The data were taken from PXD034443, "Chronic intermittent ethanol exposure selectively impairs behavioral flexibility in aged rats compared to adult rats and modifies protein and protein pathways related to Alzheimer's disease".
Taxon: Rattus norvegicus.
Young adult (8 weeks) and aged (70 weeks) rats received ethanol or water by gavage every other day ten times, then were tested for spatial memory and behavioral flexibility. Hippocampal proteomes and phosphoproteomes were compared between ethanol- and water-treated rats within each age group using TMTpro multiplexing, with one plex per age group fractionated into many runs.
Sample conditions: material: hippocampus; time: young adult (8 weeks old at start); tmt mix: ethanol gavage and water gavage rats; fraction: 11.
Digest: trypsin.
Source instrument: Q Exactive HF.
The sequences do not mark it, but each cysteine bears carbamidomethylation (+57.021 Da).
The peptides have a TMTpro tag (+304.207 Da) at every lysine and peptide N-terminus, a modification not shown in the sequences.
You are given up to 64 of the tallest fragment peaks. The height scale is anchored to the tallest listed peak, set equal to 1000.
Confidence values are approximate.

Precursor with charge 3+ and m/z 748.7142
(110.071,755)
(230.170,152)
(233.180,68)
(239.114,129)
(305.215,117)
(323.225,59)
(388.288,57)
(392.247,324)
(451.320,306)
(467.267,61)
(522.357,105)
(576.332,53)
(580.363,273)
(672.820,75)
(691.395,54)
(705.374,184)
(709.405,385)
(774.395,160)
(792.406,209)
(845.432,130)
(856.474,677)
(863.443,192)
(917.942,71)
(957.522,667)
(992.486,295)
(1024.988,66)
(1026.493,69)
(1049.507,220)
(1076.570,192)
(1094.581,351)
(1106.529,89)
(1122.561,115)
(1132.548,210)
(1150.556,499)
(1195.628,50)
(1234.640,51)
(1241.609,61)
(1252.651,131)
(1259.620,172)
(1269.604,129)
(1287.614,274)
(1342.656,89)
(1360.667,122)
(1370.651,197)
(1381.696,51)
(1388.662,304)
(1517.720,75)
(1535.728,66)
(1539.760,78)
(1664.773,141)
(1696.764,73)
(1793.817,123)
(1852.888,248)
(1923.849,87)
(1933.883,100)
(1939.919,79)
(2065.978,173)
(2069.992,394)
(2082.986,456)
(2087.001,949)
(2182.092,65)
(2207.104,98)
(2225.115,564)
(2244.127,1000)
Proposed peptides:
1) SPSESAEGTHTFEEK, probability 0.99
Mods: only the fixed ones; Chemical formula: C84[13C]14H152N20[15N]4O35; Calculated mass: 2243.1203 Da; Precursor error: +0.2 ppm; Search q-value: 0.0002; Measured neutral mass: 2243.121 Da
Matched peaks:
- 451.32: y1
- 580.36: y2
- 709.41: y3
- 856.47: y4
- 957.52: y5
- 1094.58: y6
- 1195.63: y7
- 1252.65: y8
- 1381.70: y9
- 1539.76: y11
- 1852.89: y14
- 392.25: b1
- 576.33: b3
- 705.37: b4
- 792.41: b5
- 863.44: b6
- 992.49: b7
- 1049.51: b8
- 1150.56: b9
- 1287.61: b10
- 1388.66: b11
- 1535.73: b12
- 1664.77: b13
- 1793.82: b14
- 691.40: y3-H2O
- 1076.57: y6-H2O
- 1234.64: y8-H2O
- 917.94: y14-H2O++
- 774.40: b5-H2O
- 845.43: b6-H2O
- 1132.55: b9-H2O
- 1269.60: b10-H2O
- 1370.65: b11-H2O
- 1517.72: b12-H2O
- 1259.62: a10
- 1360.67: a11
- 1122.56: p++
- 2244.13: p
- 239.11: TH internal
- 110.07: imm H
- 305.22: whole tag